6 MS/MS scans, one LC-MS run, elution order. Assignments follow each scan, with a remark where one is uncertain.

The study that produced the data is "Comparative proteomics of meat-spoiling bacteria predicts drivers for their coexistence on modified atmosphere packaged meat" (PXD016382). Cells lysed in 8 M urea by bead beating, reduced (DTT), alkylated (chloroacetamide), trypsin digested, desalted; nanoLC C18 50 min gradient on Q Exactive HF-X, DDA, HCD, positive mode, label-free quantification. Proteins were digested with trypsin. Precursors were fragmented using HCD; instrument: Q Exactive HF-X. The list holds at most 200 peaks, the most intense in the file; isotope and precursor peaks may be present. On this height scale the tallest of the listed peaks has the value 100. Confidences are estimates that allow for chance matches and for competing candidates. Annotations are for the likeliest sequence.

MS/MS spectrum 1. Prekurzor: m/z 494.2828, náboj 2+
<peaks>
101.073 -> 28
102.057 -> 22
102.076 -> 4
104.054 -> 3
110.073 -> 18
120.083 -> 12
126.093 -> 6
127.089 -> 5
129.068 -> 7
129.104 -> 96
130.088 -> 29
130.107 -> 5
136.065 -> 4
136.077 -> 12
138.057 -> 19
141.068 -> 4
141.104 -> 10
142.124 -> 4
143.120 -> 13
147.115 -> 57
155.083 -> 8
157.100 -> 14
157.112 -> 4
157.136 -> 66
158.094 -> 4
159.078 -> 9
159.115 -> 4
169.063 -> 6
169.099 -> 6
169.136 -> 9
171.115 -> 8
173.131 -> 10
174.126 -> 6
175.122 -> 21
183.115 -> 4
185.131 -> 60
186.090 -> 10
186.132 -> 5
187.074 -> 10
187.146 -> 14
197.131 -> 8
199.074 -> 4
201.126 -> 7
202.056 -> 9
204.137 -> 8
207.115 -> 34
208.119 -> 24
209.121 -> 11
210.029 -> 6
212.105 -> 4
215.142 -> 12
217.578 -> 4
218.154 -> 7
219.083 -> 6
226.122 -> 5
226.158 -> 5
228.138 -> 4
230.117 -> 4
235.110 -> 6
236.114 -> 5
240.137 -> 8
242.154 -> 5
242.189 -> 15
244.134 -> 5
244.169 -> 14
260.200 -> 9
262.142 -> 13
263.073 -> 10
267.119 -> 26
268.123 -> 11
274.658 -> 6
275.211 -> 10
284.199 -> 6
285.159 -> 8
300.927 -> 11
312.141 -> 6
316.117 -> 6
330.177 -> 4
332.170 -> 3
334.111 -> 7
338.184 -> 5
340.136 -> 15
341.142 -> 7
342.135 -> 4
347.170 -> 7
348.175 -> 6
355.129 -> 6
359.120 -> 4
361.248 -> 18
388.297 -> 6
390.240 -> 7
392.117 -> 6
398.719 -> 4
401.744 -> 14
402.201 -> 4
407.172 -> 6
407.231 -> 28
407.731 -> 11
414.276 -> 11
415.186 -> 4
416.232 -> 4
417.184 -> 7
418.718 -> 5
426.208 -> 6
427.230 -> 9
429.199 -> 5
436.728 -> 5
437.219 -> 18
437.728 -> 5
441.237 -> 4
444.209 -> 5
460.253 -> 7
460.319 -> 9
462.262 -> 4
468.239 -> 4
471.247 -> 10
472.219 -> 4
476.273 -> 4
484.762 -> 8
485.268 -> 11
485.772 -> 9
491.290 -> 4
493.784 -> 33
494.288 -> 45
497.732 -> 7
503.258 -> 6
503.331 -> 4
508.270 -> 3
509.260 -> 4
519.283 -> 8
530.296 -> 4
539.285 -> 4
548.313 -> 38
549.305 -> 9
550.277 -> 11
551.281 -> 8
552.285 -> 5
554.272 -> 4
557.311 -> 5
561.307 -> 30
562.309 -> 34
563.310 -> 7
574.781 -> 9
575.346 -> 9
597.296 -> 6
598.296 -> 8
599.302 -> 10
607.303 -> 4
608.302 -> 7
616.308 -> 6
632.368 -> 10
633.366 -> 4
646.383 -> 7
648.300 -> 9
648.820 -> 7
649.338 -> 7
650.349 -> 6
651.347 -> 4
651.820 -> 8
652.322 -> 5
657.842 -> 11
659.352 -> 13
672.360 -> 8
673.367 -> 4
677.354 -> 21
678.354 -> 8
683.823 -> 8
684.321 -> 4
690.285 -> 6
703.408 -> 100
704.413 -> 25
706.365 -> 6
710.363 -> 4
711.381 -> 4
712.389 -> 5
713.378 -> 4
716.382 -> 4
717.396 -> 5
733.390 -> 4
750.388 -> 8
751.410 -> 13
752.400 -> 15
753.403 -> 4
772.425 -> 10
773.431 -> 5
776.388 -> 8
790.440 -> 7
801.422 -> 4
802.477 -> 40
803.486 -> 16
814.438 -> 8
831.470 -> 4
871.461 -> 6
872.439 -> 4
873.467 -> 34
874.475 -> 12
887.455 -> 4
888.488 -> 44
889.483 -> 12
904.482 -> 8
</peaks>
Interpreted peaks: 147.115 -> y1; 260.200 -> y2; 361.248 -> y3; 460.319 -> y4; 888.488 -> y8; 129.104 -> y1-18; 130.088 -> y1-17; 242.189 -> y2-18; 871.461 -> y8-17; 710.363 -> b7-18; 101.073 -> imm(Q); 102.076 -> imm(Q) M+1; 130.107 -> y1-18 M+1
Assignment: VDNAQVTIK [85%]
Modifications: none; Explained intensity: 15%; Backbone bonds with an ion: 5 of 8
Probable co-eluting peptide: IAM(+15.99)DENLEGTKDK/3 at m/z 493.91, with 185.131 -> b2; 262.142 -> y2; 332.170 -> b3; 390.240 -> y3; 491.290 -> y4; 548.313 -> y5; 677.354 -> y6; 690.285 -> b6; 790.440 -> y7; 904.482 -> y8

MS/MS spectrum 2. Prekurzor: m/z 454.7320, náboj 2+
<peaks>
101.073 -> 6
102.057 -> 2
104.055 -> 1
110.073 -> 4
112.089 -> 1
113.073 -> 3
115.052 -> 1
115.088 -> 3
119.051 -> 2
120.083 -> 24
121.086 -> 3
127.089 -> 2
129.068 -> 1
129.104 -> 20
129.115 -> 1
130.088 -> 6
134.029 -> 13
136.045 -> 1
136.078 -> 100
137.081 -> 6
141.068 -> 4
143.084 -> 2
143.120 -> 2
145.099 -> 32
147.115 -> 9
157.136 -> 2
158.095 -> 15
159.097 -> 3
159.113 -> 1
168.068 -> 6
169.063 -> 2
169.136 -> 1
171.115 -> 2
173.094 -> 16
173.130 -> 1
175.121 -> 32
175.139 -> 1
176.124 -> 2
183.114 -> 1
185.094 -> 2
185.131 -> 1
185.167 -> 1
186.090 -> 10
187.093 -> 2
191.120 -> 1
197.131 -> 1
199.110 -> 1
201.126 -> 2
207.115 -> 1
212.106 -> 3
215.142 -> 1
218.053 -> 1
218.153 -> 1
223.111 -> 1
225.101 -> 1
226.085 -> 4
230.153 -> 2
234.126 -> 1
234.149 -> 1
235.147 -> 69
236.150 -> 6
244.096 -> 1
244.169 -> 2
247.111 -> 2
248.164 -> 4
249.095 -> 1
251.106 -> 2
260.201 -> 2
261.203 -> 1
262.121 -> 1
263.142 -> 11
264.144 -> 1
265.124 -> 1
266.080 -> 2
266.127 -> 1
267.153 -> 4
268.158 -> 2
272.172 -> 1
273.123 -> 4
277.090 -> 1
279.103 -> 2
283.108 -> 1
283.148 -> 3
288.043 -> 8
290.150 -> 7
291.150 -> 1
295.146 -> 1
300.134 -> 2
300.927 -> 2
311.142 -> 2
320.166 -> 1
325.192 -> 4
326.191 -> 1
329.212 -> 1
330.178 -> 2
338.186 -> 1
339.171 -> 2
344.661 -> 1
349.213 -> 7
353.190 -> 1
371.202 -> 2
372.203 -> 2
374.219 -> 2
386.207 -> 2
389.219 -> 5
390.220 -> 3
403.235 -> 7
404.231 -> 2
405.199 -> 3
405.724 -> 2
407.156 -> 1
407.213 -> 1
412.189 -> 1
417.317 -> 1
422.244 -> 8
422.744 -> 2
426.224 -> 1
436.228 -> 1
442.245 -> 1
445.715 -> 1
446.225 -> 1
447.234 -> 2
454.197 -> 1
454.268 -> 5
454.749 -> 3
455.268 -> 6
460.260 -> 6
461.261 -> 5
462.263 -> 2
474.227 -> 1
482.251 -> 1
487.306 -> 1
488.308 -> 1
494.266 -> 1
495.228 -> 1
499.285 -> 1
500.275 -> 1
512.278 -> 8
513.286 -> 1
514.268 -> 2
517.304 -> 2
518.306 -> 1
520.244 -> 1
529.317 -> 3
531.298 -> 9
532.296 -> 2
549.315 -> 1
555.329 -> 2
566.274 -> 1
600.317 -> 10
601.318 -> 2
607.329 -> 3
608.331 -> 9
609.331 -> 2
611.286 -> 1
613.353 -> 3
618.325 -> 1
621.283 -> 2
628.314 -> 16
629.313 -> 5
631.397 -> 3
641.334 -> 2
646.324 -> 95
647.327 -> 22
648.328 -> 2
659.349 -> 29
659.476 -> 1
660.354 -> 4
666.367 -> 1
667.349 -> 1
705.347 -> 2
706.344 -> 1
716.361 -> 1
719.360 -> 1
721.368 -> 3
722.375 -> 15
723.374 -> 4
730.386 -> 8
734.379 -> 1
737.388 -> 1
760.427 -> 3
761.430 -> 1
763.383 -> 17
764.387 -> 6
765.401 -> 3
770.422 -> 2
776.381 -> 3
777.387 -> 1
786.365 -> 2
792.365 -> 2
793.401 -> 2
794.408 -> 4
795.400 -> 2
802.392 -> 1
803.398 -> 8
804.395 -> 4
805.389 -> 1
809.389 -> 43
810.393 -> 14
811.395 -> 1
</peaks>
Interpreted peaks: 175.121 -> y1; 290.150 -> y2; 403.235 -> y3; 794.408 -> y6; 244.096 -> b2; 158.095 -> y1-17; 273.123 -> y2-17; 386.207 -> y3-17; 226.085 -> b2-18; 446.225 -> p-17^2+; 102.057 -> imm(E); 112.089 -> imm(R-17); 129.115 -> imm(R); 136.078 -> imm(Y); 137.081 -> imm(Y) M+1; 159.097 -> y1-17 M+1; 176.124 -> y1 M+1
Assignment: NEVYIDR [70%]
Probable co-eluting peptide: NANFAVDR/2 at m/z 453.73, with 186.090 -> b2; 300.134 -> b3; 389.219 -> y3; 460.260 -> y4; 607.329 -> y5; 721.368 -> y6

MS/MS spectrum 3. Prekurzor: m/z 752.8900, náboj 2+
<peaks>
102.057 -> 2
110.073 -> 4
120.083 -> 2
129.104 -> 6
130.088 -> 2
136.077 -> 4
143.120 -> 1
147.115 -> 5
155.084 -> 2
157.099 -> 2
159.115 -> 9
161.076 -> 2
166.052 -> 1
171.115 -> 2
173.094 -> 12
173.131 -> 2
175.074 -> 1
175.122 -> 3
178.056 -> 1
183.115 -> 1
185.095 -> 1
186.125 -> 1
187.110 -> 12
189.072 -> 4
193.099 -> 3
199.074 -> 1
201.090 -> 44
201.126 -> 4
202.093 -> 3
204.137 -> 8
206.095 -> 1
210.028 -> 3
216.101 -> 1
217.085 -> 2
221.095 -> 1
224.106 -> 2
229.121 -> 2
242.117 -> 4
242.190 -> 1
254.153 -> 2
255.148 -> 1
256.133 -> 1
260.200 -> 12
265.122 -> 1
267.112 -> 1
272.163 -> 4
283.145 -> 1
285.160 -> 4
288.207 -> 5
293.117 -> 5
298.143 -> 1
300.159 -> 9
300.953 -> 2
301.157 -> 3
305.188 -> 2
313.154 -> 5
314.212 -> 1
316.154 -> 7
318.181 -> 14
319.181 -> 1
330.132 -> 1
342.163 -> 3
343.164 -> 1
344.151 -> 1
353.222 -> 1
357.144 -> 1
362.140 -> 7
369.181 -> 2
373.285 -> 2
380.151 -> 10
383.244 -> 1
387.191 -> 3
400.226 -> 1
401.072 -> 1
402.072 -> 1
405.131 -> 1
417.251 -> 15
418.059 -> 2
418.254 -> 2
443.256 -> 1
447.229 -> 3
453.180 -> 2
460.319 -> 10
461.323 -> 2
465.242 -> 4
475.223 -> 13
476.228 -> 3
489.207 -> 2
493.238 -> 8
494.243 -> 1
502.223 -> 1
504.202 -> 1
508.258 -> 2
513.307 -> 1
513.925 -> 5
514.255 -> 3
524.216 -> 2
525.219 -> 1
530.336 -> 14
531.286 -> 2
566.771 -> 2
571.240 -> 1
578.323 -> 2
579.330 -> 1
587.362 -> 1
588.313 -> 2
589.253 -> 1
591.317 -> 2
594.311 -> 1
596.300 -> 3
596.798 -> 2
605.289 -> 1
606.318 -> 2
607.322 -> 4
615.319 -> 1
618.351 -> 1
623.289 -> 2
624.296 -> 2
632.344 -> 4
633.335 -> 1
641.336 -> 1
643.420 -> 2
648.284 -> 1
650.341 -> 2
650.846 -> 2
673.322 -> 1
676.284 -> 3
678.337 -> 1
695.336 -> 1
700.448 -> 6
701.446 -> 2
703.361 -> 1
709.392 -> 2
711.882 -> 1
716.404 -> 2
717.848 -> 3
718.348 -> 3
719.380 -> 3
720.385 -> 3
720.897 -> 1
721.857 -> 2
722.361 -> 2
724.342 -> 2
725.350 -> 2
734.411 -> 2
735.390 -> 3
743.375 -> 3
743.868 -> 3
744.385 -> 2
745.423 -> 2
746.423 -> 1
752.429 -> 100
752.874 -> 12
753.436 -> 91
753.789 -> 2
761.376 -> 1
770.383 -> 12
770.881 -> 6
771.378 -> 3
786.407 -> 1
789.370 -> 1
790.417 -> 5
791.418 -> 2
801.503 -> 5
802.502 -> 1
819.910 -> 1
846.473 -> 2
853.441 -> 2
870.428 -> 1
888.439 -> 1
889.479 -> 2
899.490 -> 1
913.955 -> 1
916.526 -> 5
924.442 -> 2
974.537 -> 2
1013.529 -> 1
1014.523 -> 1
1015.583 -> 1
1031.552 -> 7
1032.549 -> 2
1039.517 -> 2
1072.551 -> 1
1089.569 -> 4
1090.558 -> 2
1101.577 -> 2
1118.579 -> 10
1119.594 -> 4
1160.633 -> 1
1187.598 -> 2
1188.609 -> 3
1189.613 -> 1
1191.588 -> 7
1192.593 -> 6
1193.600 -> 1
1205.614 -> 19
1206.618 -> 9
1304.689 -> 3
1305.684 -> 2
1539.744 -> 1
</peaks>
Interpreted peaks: nothing assigned
Assignment: unknown

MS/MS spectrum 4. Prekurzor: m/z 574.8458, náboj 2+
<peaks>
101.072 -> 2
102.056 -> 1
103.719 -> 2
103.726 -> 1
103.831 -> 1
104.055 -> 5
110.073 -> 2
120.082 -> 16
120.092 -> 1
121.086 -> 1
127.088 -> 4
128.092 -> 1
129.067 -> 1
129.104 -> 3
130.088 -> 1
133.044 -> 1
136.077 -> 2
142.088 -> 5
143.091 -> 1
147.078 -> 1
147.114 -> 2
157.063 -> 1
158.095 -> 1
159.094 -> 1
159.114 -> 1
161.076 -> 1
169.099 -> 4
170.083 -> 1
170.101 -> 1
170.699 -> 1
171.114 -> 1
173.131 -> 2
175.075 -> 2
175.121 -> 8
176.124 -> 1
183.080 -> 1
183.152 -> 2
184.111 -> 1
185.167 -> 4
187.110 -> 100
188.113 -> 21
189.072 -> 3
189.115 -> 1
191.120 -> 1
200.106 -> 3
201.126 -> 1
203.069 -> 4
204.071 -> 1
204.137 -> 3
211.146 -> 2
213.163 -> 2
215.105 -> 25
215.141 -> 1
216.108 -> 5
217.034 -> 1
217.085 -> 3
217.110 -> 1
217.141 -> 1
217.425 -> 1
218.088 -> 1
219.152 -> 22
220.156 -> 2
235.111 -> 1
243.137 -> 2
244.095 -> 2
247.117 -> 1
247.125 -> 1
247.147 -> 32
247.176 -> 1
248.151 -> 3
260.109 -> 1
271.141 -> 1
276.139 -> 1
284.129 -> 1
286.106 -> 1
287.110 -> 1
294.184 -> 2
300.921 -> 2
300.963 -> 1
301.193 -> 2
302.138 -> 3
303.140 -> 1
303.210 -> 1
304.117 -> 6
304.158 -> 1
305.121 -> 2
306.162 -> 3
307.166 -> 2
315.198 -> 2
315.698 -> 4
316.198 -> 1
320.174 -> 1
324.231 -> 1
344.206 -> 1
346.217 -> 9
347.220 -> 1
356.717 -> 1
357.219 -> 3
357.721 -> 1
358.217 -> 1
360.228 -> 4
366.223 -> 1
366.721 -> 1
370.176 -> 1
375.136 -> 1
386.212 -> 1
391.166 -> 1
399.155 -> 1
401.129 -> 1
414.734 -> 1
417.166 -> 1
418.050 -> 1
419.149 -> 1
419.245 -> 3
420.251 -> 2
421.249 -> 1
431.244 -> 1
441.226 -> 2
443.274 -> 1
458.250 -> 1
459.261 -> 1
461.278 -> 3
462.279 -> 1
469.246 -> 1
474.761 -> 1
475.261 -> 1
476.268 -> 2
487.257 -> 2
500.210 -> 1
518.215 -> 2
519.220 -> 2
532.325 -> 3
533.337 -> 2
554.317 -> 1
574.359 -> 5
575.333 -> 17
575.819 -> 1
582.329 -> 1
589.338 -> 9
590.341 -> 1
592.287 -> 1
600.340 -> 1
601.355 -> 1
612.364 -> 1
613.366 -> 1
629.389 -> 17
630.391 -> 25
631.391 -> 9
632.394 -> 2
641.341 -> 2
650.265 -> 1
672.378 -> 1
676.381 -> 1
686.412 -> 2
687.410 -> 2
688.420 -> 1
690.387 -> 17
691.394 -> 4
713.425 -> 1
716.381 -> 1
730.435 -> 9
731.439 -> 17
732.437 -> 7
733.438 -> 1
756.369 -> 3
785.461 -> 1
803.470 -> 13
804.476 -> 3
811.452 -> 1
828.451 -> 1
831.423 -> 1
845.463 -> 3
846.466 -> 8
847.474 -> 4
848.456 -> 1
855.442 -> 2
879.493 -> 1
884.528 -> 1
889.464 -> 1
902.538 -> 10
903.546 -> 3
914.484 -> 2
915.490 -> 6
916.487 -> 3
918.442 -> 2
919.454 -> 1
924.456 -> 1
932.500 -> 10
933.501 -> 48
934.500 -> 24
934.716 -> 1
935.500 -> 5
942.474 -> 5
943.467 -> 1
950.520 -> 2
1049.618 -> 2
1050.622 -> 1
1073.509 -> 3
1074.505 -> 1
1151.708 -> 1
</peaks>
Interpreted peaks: 147.114 -> y1; 204.137 -> y2; 360.228 -> y4; 461.278 -> y5; 589.338 -> y7; 690.387 -> y8; 803.470 -> y9; 902.538 -> y10; 1049.618 -> y11; 247.147 -> b2; 346.217 -> b3; 129.104 -> y1-18; 130.088 -> y1-17; 187.110 -> y2-17; 672.378 -> y8-18; 785.461 -> y9-18; 884.528 -> y10-18; 219.152 -> a2; 101.072 -> int GA-28; 129.067 -> int GA; 185.167 -> int VI-28; 213.163 -> int VI; 215.141 -> int IT; 120.082 -> imm(F); 121.086 -> imm(F) M+1; 188.113 -> y2-17 M+1; 189.115 -> y2-17 M+2; 220.156 -> a2 M+1; 248.151 -> b2 M+1; 347.220 -> b3 M+1; 462.279 -> y5 M+1; 590.341 -> y7 M+1; 691.394 -> y8 M+1; 804.476 -> y9 M+1; 903.546 -> y10 M+1; 1050.622 -> y11 M+1
Assignment: VFVITGATGVGK [99%]
Modifications: none; Explained intensity: 39%; Backbone bonds with an ion: 9 of 11; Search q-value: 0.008
Probable co-eluting peptide: DVSDTPIIMR/2 at m/z 573.80, with 175.121 -> y1; 215.105 -> b2; 302.138 -> b3; 306.162 -> y2; 417.166 -> b4; 419.245 -> y3; 518.215 -> b5; 629.389 -> y5; 730.435 -> y6; 845.463 -> y7; 932.500 -> y8

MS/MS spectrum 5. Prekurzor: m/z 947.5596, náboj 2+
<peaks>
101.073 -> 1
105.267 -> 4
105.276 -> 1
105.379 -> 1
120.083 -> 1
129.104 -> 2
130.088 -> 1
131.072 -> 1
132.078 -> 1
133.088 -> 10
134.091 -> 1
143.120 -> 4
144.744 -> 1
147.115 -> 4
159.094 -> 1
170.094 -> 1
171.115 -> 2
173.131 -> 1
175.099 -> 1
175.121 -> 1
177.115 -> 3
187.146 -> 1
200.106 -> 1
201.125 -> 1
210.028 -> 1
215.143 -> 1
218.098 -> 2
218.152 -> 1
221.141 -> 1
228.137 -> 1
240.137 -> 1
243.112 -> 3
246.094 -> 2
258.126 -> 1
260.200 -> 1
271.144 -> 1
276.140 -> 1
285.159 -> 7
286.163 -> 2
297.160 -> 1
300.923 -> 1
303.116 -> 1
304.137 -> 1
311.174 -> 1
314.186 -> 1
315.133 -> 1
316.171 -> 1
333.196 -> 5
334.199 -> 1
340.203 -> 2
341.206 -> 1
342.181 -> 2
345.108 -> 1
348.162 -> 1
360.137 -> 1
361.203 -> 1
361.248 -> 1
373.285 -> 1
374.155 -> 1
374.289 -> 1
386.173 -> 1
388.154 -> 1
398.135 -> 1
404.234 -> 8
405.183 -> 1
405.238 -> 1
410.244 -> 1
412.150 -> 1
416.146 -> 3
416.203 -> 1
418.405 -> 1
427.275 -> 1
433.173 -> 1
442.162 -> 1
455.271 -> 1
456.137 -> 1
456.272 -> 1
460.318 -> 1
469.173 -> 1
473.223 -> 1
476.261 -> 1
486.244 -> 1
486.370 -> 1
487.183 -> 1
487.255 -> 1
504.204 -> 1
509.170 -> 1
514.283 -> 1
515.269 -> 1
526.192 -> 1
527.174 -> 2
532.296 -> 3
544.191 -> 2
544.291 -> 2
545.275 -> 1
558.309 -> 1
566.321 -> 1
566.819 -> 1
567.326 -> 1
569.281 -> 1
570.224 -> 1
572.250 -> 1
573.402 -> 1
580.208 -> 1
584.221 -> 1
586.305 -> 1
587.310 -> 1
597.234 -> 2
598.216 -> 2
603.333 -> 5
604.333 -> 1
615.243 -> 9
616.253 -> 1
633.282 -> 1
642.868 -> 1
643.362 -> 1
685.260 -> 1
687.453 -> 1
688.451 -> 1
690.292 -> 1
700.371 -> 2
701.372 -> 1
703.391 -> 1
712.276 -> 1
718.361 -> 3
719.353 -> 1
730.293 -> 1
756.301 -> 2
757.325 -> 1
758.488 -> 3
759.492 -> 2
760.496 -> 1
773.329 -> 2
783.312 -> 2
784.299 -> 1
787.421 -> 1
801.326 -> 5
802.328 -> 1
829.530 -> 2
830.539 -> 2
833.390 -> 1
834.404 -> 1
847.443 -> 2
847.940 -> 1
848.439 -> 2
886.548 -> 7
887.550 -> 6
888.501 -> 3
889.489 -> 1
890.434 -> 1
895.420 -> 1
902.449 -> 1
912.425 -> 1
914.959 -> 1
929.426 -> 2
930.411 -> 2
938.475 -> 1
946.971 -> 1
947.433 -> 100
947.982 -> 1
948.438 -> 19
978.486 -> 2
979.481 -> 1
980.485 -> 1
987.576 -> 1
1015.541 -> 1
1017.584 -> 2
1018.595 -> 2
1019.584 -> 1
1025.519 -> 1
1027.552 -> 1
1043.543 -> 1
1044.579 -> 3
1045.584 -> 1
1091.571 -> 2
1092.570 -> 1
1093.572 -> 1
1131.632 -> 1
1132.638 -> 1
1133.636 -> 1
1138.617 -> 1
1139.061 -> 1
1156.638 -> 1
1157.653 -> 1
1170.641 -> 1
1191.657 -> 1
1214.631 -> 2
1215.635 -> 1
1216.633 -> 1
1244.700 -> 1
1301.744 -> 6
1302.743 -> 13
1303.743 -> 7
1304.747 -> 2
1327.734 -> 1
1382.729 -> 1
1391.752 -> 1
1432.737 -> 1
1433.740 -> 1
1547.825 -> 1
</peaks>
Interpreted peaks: nothing assigned
Assignment: not identified

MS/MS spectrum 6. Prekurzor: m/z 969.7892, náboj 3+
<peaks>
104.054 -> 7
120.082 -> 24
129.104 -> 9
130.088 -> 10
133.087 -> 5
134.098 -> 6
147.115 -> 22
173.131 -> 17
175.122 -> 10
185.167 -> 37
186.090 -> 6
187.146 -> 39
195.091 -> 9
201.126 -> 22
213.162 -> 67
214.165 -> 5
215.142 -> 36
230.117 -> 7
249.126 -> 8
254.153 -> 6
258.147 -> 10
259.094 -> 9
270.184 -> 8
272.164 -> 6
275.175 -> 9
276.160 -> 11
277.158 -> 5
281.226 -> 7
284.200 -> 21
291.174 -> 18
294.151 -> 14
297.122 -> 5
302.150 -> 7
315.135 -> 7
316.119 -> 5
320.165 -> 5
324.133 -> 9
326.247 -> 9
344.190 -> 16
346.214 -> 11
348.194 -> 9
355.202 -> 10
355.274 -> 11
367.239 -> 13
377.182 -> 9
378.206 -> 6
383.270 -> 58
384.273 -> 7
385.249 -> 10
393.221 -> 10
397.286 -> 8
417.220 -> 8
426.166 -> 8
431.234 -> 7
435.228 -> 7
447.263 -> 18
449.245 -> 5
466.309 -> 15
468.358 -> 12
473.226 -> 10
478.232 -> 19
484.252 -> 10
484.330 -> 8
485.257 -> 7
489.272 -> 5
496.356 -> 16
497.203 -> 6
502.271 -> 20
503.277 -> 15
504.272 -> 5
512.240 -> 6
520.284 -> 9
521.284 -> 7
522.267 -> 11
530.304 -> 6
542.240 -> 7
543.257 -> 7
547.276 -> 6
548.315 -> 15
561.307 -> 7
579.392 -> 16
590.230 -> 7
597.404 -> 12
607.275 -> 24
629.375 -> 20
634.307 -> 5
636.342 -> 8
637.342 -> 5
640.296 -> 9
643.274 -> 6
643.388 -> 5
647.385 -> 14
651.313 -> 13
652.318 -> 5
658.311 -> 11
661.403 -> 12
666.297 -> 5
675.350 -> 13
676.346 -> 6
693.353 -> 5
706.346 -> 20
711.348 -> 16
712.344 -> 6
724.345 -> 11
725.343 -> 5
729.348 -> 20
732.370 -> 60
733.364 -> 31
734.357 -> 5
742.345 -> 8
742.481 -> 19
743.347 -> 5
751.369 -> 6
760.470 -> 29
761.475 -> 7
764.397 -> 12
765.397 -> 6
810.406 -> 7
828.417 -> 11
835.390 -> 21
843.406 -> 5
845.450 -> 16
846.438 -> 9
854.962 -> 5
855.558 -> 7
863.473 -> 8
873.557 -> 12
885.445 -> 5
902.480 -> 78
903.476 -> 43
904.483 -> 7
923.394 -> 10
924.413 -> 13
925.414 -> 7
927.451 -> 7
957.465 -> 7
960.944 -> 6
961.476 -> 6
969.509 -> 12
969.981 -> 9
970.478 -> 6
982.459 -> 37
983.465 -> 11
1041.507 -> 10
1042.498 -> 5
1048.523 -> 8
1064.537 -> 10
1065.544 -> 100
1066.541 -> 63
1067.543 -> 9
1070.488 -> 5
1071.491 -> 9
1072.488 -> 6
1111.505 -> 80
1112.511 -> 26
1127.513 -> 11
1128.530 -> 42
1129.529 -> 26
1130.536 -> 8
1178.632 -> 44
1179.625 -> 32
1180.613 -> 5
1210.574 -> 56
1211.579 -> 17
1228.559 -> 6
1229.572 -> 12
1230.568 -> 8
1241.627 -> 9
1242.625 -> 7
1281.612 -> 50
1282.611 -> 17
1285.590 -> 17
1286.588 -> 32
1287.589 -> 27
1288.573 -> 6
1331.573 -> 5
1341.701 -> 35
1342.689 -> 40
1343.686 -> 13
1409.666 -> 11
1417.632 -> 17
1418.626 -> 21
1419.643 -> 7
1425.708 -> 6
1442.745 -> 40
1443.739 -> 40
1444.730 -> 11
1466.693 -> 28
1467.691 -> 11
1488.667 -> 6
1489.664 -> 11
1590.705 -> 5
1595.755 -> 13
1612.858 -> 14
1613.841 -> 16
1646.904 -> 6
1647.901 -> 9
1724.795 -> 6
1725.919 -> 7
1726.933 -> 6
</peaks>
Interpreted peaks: nothing assigned
Assignment: not identified